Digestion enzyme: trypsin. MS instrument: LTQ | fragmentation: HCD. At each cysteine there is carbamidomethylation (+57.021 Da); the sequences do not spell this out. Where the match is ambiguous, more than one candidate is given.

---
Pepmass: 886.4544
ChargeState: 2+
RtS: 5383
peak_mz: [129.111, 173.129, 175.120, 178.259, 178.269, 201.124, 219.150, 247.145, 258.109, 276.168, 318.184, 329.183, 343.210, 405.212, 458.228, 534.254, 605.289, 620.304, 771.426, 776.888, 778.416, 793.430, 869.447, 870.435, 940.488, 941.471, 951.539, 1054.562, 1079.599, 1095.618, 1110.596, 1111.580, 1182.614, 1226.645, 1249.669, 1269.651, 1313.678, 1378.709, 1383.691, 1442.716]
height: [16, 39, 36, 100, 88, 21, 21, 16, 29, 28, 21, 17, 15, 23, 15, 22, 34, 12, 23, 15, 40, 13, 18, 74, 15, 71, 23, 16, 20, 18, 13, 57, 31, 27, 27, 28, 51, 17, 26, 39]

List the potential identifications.
FVAANSAGIAPETEAPAR
Match probability: 0.99

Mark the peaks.
y1 (175.12); a2 (219.15); b2 (247.15); b3 (318.18); SAGI internal (329.18); y3 (343.21); y8 (870.44); y9 (941.47); y10 (1054.56); y11 (1111.58); y12 (1182.61); y13 (1269.65); y14 (1383.69)

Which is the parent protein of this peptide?
DUF2497 domain-containing protein (NXC12_CH01896, A0AAN1BG64), residues 77 to 94.

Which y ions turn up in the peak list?
y1, y3, y8, y9, y10, y11, y12, y13 and y14.